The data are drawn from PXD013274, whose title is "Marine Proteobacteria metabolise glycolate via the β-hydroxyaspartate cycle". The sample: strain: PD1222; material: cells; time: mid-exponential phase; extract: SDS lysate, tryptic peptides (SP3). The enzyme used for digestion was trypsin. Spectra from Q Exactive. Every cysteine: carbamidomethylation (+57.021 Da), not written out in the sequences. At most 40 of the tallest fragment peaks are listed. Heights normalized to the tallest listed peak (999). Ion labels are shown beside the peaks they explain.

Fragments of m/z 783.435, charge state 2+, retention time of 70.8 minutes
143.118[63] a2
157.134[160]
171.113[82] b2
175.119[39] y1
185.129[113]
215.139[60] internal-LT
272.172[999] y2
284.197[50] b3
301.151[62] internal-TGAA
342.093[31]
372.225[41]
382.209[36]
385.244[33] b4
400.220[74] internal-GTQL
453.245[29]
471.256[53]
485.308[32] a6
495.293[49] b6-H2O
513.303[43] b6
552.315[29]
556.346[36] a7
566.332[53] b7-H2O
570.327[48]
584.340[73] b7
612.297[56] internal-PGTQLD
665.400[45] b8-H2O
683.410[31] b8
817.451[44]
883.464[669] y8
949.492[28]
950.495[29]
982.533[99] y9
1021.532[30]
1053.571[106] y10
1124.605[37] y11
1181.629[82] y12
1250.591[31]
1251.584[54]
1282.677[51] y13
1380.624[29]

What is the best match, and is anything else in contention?
GILTGAAVPGTQLDPR, almost certain

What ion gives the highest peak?
The identity of the m/z 272.172 peak is y2: the last 2 residues (PR), charge 1+.

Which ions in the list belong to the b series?
b2, b3, b4, b6, b7 and b8.